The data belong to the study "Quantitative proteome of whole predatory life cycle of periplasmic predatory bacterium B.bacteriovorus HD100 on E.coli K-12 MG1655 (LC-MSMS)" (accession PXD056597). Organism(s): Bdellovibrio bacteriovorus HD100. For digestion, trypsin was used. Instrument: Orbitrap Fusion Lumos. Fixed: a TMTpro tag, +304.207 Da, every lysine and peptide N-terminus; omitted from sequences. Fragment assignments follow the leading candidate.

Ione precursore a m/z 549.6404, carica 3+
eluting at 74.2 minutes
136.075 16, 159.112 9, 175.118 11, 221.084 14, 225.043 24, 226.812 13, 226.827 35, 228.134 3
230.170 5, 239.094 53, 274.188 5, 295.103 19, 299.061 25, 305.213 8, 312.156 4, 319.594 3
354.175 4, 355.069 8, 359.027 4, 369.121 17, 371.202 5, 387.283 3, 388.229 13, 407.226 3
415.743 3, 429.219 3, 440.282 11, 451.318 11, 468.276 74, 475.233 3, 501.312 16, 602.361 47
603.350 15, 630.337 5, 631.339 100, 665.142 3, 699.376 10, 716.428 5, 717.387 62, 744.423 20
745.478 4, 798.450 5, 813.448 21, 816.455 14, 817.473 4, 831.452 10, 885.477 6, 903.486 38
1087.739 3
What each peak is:
136.075,immonium Y
175.118,y1
228.134,internal LN
274.188,y2
305.213,intact tag
371.202,y3-NH3
388.229,y3
440.282,a1
468.276,b1
501.312,y4
602.361,y5
603.350,a2
631.339,b2
699.376,y6-H2O
716.428,a3
717.387,y6
744.423,b3
798.450,y7-H2O
813.448,b4-H2O
816.455,y7
831.452,b4
885.477,y8-H2O
903.486,y8
Putative peptide: YYISVDTLNVR, probability 0.99
PTMs: only the fixed ones
Monoisotopic mass: 1645.9000 Da
Explained intensity: 64%
Backbone bonds with an ion: 10 of 10
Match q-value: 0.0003
Protein match: SH3b domain-containing protein (Bd0886, Q6MPG8)
Protein positions: 50-60
Organism: Bdellovibrio bacteriovorus
Measured neutral mass: 1645.899 Da